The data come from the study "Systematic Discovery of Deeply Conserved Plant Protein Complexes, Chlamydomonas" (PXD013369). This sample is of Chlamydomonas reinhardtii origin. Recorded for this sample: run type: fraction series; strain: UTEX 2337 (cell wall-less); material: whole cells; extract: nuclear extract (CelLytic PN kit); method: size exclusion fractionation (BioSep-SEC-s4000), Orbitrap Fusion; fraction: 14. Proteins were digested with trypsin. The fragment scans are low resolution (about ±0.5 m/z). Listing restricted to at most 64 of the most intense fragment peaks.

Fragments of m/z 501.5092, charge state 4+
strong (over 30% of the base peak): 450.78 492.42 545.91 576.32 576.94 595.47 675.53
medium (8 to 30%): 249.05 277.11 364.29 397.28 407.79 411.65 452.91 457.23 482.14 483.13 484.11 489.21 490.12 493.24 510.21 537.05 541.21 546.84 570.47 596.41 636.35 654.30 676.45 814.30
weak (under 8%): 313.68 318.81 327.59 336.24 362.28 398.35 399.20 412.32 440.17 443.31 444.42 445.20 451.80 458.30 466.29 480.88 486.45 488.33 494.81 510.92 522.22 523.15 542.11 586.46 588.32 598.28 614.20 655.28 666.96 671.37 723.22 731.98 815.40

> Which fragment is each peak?
452.91 [y8++], 510.21 [y9++ +D], 545.91 [y10++ +A], 364.29 [y10+++], 595.47 [y11++ +V], 397.28 [y11+++], 675.53 [y12++ +C[+57.0215]], 450.78 [y12+++], 731.98 [y13++ +L], 576.32 [y15+++ +YT], 277.11 [b2 +YL], 440.17 [b3 +Y], 541.21 [b4 +T], 654.30 [b5 +L], 814.30 [b6 +C[+57.0215]], 492.42 [b8++ +VA], 636.35 [b5-H2O], 249.05 [a2], 542.11 [b4 iso1], 815.40 [b6 iso1]

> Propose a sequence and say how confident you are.
YLYTLC[+57.0215]VADSDKADKLK
How sure: 99%